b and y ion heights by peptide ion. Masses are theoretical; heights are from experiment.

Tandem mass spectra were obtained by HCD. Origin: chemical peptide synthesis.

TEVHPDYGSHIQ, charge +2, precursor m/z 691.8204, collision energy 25
916.416 / 100.0 y8
562.244 / 69.0 b10++
467.225 / 51.0 b4
618.786 / 48.0 b11++
527.241 / 31.0 y9++
576.775 / 22.0 y10++
1123.480 / 20.0 b10
260.160 / 16.0 y2
147.076 / 13.0 y1
986.421 / 11.0 b9
1053.475 / 11.0 y9
231.098 / 10.0 b2
704.336 / 9.0 y6
679.305 / 7.0 b6
1236.564 / 6.0 b11
541.273 / 5.0 y5
397.219 / 4.0 y3
819.363 / 4.0 y7
899.389 / 4.0 b8
330.166 / 3.0 b3
842.368 / 3.0 b7
1152.543 / 3.0 y10
458.712 / 2.0 y8++
641.297 / 1.0 y11++

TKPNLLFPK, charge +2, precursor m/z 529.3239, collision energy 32
828.498 / 100.0 y7
230.150 / 28.0 b2
414.753 / 26.0 y7++
244.166 / 22.0 y2
391.234 / 17.0 y3
478.800 / 6.0 y8++
731.445 / 6.0 y6
504.318 / 5.0 y4
617.402 / 4.0 y5
147.113 / 3.0 y1
814.482 / 3.0 b7
667.414 / 1.0 b6

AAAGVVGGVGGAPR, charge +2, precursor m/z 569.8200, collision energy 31
769.432 / 100.0 y9
670.363 / 97.0 y8
370.208 / 33.0 b5
271.140 / 32.0 b4
457.252 / 20.0 y5
613.342 / 20.0 y7
143.081 / 15.0 b2
925.521 / 15.0 y11
868.500 / 9.0 y10
214.119 / 8.0 b3
996.559 / 7.0 y12
272.172 / 6.0 y2
343.209 / 6.0 y3
469.277 / 6.0 b6
556.320 / 6.0 y6
400.230 / 5.0 y4
385.219 / 4.0 y9++
583.320 / 2.0 b8
498.783 / 1.0 y12++
526.298 / 1.0 b7

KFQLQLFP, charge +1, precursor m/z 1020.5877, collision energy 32
905.524 / 100.0 b7
758.456 / 72.0 b6
517.313 / 49.0 b4
645.372 / 45.0 b5
404.229 / 43.0 b3
276.171 / 16.0 b2
263.139 / 6.0 y2
116.071 / 5.0 y1

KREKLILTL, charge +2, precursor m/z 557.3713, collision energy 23
491.824 / 100.0 b8++
441.300 / 64.0 b7++
881.593 / 32.0 b7
233.150 / 25.0 y2
768.509 / 22.0 b6
346.234 / 7.0 y3
384.758 / 6.0 b6++
655.425 / 6.0 b5
493.324 / 4.0 y8++
132.102 / 3.0 y1

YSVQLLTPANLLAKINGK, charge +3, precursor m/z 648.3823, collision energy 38
569.851 / 100.0 y11++
630.393 / 78.0 y6
743.477 / 69.0 y7
1138.694 / 67.0 y11
251.103 / 54.0 b2
318.177 / 53.0 y3
559.356 / 44.0 y5
431.261 / 34.0 y4
620.375 / 34.0 y12++
970.604 / 30.0 y9
204.134 / 29.0 y2
856.561 / 22.0 y8
1041.641 / 18.0 y10
1239.742 / 15.0 y12
485.806 / 14.0 y9++
147.113 / 12.0 y1
478.230 / 11.0 b4
521.324 / 10.0 y10++
591.314 / 7.0 b5
1352.826 / 6.0 y13
350.171 / 5.0 b3
372.242 / 4.0 y7++
428.784 / 2.0 y8++
676.917 / 2.0 y13++
805.445 / 2.0 b7
1465.910 / 2.0 y14

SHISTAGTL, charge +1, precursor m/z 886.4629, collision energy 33
225.098 / 100.0 b2
338.182 / 59.0 b3
425.214 / 13.0 b4
597.299 / 9.0 b6
526.262 / 6.0 b5
654.321 / 6.0 b7

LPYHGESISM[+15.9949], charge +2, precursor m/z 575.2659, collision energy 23
253.085 / 100.0 y2
166.053 / 51.4 y1
897.446 / 37.1 b8
984.479 / 20.0 b9
518.724 / 14.3 y9++
511.266 / 5.7 b4
697.330 / 5.7 b6
784.362 / 5.7 b7
366.169 / 2.9 y3
453.201 / 2.9 y4
492.743 / 2.9 b9++

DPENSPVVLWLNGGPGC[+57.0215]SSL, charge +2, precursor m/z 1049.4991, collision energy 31
620.271 / 100.0 y6
838.394 / 52.0 b8
951.478 / 50.0 b9
543.205 / 48.0 b5
734.314 / 40.0 y8
677.292 / 36.0 y7
961.441 / 34.0 y10
739.326 / 32.0 b7
848.357 / 31.0 y9
1147.520 / 30.0 y11
1137.557 / 20.0 b10
456.173 / 13.0 b4
1250.642 / 12.0 b11
342.130 / 10.0 b3
1260.604 / 8.0 y12
213.087 / 5.0 b2
219.134 / 5.0 y2
466.197 / 5.0 y4
132.102 / 4.0 y1
306.166 / 4.0 y3
640.257 / 4.0 b6

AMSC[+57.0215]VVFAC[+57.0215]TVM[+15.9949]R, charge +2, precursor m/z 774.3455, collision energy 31
900.407 / 100.0 y7
999.475 / 84.0 y8
753.338 / 56.0 y6
682.301 / 31.0 y5
203.085 / 28.0 b2
1098.543 / 23.0 y9
549.216 / 15.0 b5
175.119 / 13.0 y1
290.117 / 11.0 b3
522.270 / 10.0 y4
1345.606 / 10.0 y11
450.148 / 8.0 b4
322.154 / 6.0 y2
421.223 / 5.0 y3
648.284 / 5.0 b6
1258.574 / 5.0 y10
795.353 / 2.0 b7
866.390 / 1.0 b8

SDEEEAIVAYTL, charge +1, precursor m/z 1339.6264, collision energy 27
661.231 / 100.0 b6
774.315 / 79.0 b7
944.421 / 51.0 b9
873.384 / 47.0 b8
590.194 / 11.0 b5
1107.484 / 10.0 b10
461.151 / 8.0 b4